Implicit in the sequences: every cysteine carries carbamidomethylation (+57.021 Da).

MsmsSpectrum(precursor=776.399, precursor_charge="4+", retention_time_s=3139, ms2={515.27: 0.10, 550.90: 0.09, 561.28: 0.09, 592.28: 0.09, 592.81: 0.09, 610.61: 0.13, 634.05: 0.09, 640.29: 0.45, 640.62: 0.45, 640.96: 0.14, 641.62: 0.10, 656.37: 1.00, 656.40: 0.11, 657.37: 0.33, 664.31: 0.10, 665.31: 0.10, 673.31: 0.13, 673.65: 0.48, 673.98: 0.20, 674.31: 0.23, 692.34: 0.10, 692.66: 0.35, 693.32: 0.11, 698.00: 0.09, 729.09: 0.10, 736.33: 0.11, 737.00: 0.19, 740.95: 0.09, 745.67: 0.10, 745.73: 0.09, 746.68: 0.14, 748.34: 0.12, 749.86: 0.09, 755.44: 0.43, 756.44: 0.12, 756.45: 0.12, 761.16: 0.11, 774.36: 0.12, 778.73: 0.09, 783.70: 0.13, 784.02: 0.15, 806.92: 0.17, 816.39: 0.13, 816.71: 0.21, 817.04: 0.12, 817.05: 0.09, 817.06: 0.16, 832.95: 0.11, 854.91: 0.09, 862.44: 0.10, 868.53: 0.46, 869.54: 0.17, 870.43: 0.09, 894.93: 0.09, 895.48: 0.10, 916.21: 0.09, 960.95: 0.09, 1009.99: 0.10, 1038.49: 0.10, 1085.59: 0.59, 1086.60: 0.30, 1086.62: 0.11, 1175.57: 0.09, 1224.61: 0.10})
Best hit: MRVAEVFHGRLAMLCM(ox)VGCIVPELLGK, probability 75%; else MRVAEVFHGRLAM(ox)LCMVGCIVPELLGK, probability 10%
Too few site-determining ions to place the modification firmly.
Measured neutral mass: 3101.567 Da
Matched peaks for the leading candidate: 656.37 y6 | 1085.59 y10 | 673.65 b17 3+ | 868.53 y8 or y15 2+ | 640.62 b16 3+ | 755.44 y7 | 692.66 b18 3+ or y18 3+ | 1086.60 y10 iso1 | 746.68 y13 2+ | 756.44 y7 iso1 | 1038.49 y18 2+ or b18 2+ | 749.86 b13 2+

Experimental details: The material is from Euglena gracilis. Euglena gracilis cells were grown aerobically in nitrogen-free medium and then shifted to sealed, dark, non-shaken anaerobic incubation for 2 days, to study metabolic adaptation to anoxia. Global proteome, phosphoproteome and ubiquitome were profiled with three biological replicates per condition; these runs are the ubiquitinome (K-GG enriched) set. Sample details: strain: NIES-48; material: cells; treatment: aerobic; medium: nitrogen-free modified Cramer-Myers medium pH 3.5; extract: K-epsilon-GG ubiquitin remnant peptide enrichment; method: timsTOF HT, 60 min gradient, DDA. Enzymatic digestion was performed using trypsin. Fragment m/z values are accurate only to about 0.5.